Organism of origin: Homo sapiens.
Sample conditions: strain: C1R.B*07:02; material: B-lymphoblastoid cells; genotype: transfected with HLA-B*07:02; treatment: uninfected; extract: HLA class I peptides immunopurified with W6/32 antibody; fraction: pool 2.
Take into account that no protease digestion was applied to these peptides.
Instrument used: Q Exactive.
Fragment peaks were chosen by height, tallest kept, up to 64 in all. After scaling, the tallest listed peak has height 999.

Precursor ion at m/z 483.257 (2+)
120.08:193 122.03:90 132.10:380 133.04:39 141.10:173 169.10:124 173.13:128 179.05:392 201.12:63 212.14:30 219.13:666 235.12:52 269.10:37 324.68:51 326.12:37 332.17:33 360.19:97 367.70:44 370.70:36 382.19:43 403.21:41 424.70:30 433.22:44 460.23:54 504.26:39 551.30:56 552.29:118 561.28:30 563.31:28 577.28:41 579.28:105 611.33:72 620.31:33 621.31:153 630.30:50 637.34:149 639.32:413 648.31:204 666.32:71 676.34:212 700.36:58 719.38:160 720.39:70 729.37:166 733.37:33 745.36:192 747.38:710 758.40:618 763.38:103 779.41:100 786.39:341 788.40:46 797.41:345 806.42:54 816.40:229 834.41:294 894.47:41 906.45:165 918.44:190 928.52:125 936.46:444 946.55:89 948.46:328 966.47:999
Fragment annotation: 132.10 is y1, 141.10 is a2, 169.10 is b2, 201.12 is y2-H2O, 219.13 is y2, 332.17 is int. PPH, 403.21 is b4, 433.22 is int. PPHT, 504.26 is b5, 563.31 is y6, 577.28 is int. PPHTSG, 620.31 is a7, 630.30 is b7-H2O, 648.31 is b7, 700.36 is y7, 719.38 is a8, 729.37 is b8-H2O, 747.38 is b8, 779.41 is y8-H2O, 797.41 is y8, 806.42 is a9, 816.40 is b9-H2O, 834.41 is b9, 894.47 is y9
Shortlist: {"APPHTSGVSL": 0.99}
Chemical formula: C42H68N12O14; Bonds covered: 8 of 9; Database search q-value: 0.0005; Source protein: Single Ig IL-1-related receptor (SIGIRR, Q6IA17); Position in protein: 368-377; Neutral mass: 964.499 Da